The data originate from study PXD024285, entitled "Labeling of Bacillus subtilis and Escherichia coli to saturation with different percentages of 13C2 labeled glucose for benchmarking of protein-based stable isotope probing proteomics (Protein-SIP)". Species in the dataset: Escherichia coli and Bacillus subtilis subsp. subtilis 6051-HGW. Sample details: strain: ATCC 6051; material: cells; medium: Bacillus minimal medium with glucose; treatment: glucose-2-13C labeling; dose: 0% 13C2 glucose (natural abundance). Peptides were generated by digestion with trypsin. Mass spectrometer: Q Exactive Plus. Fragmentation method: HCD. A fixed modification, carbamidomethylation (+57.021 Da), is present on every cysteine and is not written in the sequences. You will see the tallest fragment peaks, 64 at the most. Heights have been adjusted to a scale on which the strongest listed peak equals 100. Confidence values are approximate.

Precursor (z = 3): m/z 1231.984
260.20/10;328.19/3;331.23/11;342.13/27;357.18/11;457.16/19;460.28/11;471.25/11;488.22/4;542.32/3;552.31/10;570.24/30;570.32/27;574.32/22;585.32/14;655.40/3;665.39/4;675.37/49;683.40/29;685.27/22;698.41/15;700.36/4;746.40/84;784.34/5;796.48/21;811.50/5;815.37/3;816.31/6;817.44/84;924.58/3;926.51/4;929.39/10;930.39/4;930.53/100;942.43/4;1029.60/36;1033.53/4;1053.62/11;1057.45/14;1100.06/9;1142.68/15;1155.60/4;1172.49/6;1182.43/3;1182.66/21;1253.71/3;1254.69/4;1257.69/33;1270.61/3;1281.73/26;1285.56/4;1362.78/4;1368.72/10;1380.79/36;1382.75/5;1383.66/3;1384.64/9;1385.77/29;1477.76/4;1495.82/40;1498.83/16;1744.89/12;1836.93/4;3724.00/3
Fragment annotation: y9 = 930.53, y8 = 817.44, y7 = 746.40, y6 = 675.37, b13 = 1495.82, b12 = 1380.79, y10 = 1029.60, y12 = 1257.69, internal-PEDID = 570.24, b6 = 683.40, y13 = 1385.77, internal-DPE = 342.13, b5 = 570.32, b11 = 1281.73, y5 = 574.32, b7 = 796.48, b10 = 1182.66, internal-DPED = 457.16, y14 = 1498.83, y11 = 1142.68, y16 = 1744.89, b9 = 1053.62, y3 = 331.23, y4 = 460.28, internal-LQD = 357.18, b4 = 471.25, y13-NH3 = 1368.72, y2 = 260.20, b5-H2O = 552.31, y20(2+) = 1100.06, b6-H2O = 665.39, internal-DMLQ = 488.22, b16 = 1836.93, b12-H2O = 1362.78, a5 = 542.32, a6 = 655.40, b8 = 924.58, internal-LDV = 328.19
Proposed peptide: EILDVIIKEEVVDPEDIDMLQDLVLAATNEALK (confidence 99%)
Mods: none | Elemental formula: C163H273N37O57S | Matched intensity: 84% | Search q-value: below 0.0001 | Organism: Bacillus subtilis | Residues the ladder does not order: E1-D4, P14-D16, D18-M19, L32-K33